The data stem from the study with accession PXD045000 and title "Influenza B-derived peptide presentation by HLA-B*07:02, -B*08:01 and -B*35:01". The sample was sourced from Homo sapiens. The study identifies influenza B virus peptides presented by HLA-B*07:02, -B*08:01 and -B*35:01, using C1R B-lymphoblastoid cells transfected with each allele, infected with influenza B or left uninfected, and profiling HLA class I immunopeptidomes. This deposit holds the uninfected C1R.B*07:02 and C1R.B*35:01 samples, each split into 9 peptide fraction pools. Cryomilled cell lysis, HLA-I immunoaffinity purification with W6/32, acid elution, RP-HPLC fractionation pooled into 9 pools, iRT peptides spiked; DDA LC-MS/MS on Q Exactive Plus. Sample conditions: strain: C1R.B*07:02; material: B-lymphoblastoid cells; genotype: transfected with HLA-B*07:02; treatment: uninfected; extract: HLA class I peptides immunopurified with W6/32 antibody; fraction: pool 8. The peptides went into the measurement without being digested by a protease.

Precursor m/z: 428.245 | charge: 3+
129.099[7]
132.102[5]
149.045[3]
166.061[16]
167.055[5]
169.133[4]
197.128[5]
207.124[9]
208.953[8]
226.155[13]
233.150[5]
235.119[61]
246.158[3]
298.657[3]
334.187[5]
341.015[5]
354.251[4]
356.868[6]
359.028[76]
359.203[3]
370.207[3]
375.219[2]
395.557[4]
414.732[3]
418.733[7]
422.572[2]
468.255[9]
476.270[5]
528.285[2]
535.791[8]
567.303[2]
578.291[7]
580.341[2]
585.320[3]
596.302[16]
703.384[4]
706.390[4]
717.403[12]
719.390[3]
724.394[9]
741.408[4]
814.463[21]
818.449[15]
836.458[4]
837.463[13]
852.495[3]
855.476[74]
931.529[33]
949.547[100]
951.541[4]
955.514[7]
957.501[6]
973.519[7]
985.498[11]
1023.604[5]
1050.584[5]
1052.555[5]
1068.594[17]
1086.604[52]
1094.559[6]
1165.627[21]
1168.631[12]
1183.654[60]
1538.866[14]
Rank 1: VPHPKKPEHTL
P(correct): 99%
Mods: none
Calculated mass: 1281.7194 Da
Interpreted peaks: {"y8": 949.547, "PH internal": 235.119, "y10": 1183.654, "y9": 1086.604, "y8-H2O": 931.529, "y9-H2O": 1068.594, "y5": 596.302, "PK internal": 226.155, "PKKPEH internal": 717.403, "y6": 724.394, "PH-CO internal": 207.124, "y5-H2O": 578.291, "b3": 334.187, "b9": 1050.584, "y1": 132.102, "y2": 233.150, "b2": 197.128, "PKK internal": 354.251, "a2": 169.133, "y6-H2O": 706.390, "y7": 852.495, "y3": 370.207, "y5(2+)": 298.657, "PKKPE internal": 580.341, "prec-NH3(3+)": 422.572}